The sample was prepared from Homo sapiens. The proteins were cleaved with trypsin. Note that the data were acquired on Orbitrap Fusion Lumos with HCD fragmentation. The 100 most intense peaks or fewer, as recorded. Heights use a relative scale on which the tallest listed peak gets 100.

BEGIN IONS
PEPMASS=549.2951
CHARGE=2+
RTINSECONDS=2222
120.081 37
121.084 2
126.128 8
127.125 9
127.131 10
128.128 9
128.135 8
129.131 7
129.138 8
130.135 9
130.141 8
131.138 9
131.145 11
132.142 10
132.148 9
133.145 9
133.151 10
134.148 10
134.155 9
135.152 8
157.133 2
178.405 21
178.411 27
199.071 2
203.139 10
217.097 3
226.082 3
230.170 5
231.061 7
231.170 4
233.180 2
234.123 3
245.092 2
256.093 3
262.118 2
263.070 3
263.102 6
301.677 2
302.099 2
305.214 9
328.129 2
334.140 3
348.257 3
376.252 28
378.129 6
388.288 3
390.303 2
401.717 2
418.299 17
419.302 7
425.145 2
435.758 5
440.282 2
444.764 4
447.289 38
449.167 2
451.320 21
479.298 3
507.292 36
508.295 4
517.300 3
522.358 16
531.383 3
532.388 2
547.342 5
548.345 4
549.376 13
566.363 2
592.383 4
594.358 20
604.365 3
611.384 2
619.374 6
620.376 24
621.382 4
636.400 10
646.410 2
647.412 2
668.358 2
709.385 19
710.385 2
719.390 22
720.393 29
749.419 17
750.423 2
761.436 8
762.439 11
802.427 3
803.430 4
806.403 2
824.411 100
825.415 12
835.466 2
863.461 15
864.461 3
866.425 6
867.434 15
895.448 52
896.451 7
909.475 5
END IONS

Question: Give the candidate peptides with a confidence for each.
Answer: [TMTpro]-AAFDDAIA
Posterior probability: 95%

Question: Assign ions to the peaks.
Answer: 824.411 b5; 895.448 b6; 447.289 b2; 120.081 immonium F; 376.252 b1; 594.358 b3; 709.385 b4; 825.415 b5+i; 131.145 tag reporter; 127.131 tag reporter; 132.142 tag reporter; 133.151 tag reporter; 134.148 tag reporter; 203.139 y2; 133.145 tag reporter; 130.135 tag reporter; 131.138 tag reporter; 127.125 tag reporter; 305.214 whole tag; 134.155 tag reporter; 132.148 tag reporter; 128.128 tag reporter; 129.138 tag reporter; 128.135 tag reporter; 126.128 tag reporter; 130.141 tag reporter; 135.152 tag reporter; 129.131 tag reporter; 896.451 b6+i; 378.129 internal-FDD; 348.257 a1; 334.140 internal-AFD; 302.099 internal-DDA; 710.385 b4+i; 806.403 b5-H2O; 121.084 immonium F+i; 449.167 internal-AFDD; 566.363 a3

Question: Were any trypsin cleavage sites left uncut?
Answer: None were missed.

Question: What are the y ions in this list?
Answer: y2.

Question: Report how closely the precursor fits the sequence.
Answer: The calculated m/z is 549.2935, so the error is +2.8 ppm.

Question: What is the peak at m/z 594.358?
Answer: The peak at m/z 594.358 belongs to b3, i.e. the first 3 residues (AAF), charge 1+.